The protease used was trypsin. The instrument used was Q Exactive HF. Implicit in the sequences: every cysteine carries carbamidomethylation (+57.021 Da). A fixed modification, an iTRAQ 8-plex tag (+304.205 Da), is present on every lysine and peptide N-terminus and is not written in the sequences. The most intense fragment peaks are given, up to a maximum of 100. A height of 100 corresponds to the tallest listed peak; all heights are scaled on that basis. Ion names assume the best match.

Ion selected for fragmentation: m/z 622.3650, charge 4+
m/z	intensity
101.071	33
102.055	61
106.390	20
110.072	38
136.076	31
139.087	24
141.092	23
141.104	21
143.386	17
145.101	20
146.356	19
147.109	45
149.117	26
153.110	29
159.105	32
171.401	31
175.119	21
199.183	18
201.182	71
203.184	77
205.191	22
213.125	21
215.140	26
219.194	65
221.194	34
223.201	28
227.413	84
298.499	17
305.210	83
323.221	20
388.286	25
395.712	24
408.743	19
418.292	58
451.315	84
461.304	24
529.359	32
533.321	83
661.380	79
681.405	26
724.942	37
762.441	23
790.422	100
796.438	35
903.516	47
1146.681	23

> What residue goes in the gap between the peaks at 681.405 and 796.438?
The step is 115.033; aspartate (D) has residue mass 115.027 and matches it.

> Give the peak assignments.
m/z 451.315: y1+
m/z 681.405: y3+
m/z 796.438: y4+
m/z 418.292: b1+
m/z 533.321: b2+
m/z 661.380: b3+
m/z 790.422: b4+
m/z 903.516: b5+
m/z 724.942: b7++
m/z 101.071: imm Q
m/z 102.055: imm E
m/z 305.210: cleaved tag

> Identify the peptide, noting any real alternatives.
  LDQELLKLEDTEK	very high, 99%

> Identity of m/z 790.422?
The identity of the m/z 790.422 peak is b4+: the first 4 residues (LDQE), charge 1+.

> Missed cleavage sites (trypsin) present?
1 missed, following K7.